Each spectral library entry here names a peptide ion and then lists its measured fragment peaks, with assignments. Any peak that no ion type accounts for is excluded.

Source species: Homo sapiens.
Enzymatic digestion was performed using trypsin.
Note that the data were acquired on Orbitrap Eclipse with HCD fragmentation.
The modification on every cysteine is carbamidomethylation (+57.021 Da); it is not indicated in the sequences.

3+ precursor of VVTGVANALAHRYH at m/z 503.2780
(136.075 : 902) immonium Y
(156.076 : 108) y(1)
(171.149 : 700) a(2)
(199.144 : 261) b(2)
(258.146 : 115) int(VTG)
(339.205 : 84) b(4)-H2O
(475.247 : 152) y(3)
(497.265 : 120) precursor-H2O+++
(526.774 : 173) y(9)++
(604.818 : 205) y(11)++
(612.302 : 183) y(4)
(646.833 : 100) y(12)-NH3++
(655.343 : 1000) y(12)++
(683.337 : 252) y(5)
(704.878 : 119) y(13)++
(796.422 : 188) y(6)
(867.456 : 98) y(7)
(981.498 : 133) y(8)
(1052.527 : 115) y(9)
Posterior probability: 99%

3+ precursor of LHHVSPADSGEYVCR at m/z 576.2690
(133.042 : 112) immonium C(cam)
(136.075 : 433) immonium Y
(169.097 : 88) int(PA)
(175.118 : 325) y(1)
(185.091 : 88) int(SP)
(237.133 : 170) int(HV)
(251.149 : 236) b(2)
(275.123 : 91) int(HH)
(284.126 : 228) int(PAD)
(318.123 : 158) y(2)-NH3
(324.166 : 97) int(HVS)
(335.149 : 332) y(2)
(336.181 : 109) b(6)++
(370.194 : 101) b(3)-H2O
(388.210 : 357) b(3)
(429.216 : 265) b(8)++
(434.217 : 529) y(3)
(472.737 : 88) b(9)++
(487.280 : 246) b(4)
(492.245 : 148) b(10)-H2O++
(556.292 : 169) b(5)-H2O
(574.309 : 338) b(5)
(597.280 : 1000) y(4)
(726.325 : 346) y(5)
(783.343 : 569) y(6)
(870.377 : 407) y(7)
(985.407 : 359) y(8)
(1001.469 : 112) b(10)
(1056.442 : 83) y(9)
Posterior probability: 99%